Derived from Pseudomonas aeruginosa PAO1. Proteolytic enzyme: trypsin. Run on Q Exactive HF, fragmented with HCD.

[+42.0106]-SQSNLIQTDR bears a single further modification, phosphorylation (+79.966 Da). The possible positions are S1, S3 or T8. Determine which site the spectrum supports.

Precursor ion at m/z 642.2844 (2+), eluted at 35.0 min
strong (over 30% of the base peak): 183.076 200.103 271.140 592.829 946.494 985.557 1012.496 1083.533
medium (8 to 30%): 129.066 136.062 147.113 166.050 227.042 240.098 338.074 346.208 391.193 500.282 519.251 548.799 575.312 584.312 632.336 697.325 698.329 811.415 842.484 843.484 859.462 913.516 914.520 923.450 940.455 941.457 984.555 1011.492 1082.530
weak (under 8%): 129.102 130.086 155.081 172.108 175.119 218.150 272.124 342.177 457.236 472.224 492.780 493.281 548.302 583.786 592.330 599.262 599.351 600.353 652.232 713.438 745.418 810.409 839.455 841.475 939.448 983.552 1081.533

What is seen for b2 at 338.074 and y8 at 946.494 fits S1 and does not fit S3. The site that agrees with y4 at 519.251, y5 at 632.336 and y8 at 946.494 is S1 and not T8. The peptide is [+42.0106]-S[+79.9663]QSNLIQTDR; the site is S1.

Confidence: 0.99
Annotation: y1 at 175.12; b2-H3PO4 at 240.10; b2 at 338.07; y3 at 391.19; y4 at 519.25; y5 at 632.34; b5 at 652.23; y6 at 745.42; y7 at 859.46; y8 at 946.49